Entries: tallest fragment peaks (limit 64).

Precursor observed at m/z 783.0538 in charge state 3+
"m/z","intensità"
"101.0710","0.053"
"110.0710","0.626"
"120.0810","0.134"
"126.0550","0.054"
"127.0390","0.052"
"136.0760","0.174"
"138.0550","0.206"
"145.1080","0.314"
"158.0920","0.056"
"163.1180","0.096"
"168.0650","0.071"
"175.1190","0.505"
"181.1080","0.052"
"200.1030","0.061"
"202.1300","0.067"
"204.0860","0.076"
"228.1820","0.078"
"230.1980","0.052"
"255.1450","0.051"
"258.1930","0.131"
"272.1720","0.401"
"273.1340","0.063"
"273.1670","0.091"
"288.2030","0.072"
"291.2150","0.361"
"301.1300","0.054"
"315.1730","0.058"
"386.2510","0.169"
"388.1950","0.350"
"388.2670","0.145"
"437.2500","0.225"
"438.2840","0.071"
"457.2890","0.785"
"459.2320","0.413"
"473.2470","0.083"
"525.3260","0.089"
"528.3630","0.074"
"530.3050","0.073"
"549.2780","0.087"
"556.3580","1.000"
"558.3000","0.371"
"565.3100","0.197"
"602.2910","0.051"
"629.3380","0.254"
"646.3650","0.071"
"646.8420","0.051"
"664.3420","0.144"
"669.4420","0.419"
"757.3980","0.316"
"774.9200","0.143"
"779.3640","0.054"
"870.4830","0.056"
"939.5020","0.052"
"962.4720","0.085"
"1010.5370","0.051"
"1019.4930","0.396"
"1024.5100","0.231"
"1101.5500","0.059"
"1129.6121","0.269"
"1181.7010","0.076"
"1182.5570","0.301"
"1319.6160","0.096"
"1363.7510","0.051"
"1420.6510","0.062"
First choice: [iTRAQ4plex]-GADAVAQISAHYGGVQEIC[Carbamidomethyl]TR [high]
Precursor error: -4.8 ppm; Bonds covered: 14 of 20; Neutral mass: 2346.140 Da
Ion assignments:
101.0710	imm. Q
110.0710	imm. H
136.0760	imm. Y
145.1080	cleaved tag
158.0920	y1-NH3
175.1190	y1
202.1300	b1
273.1670	b2
388.1950	b3
459.2320	b4
530.3050	a5
549.2780	y4
558.3000	b5
629.3380	b6
757.3980	b7
870.4830	b8
939.5020	b9-H2O
962.4720	y8
1010.5370	b10-H2O
1019.4930	y9
1182.5570	y10
1319.6160	y11

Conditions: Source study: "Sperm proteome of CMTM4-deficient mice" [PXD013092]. Organism of origin: Mus musculus. Conditions of this sample: material: sperm; itraq mix: Cmtm4 knockout and wild type. Protease for the digest: trypsin. Spectra from Q Exactive.